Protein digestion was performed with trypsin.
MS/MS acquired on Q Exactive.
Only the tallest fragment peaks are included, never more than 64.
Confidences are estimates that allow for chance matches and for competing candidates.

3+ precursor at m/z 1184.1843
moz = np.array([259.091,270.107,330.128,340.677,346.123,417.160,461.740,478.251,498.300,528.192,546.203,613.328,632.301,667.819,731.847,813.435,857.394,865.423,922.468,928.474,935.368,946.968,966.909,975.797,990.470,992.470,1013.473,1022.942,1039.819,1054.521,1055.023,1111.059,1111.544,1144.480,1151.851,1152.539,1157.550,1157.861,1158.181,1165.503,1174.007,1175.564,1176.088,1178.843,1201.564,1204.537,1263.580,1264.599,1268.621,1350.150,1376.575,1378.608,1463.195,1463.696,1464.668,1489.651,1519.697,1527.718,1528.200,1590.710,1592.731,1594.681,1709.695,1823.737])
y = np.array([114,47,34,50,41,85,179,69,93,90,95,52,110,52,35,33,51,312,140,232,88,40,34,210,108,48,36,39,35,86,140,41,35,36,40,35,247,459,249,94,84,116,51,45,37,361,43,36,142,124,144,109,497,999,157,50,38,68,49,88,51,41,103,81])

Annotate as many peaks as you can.
270.107 = b3-H3PO4, 340.677 = y5^2, 461.740 = y7^2, 528.192 = b5-H3PO4, 632.301 = y10^2, 667.819 = y11^2, 731.847 = y12^2, 865.423 = y15^2, 922.468 = y7, 946.968 = y16^2, 990.470 = y17^2, 1054.521 = y18^2, 1055.023 = y18^2+i, 1111.059 = y19^2, 1144.480 = b20^2, 1263.580 = y10, 1268.621 = y22^2, 1350.150 = y23^2, 1463.195 = y25^2, 1463.696 = y25^2+i, 1527.718 = y26^2

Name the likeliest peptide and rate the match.
- AS[Phospho]EEEPEYGEEIKSYPGIQAPEDLEGERYR | 99%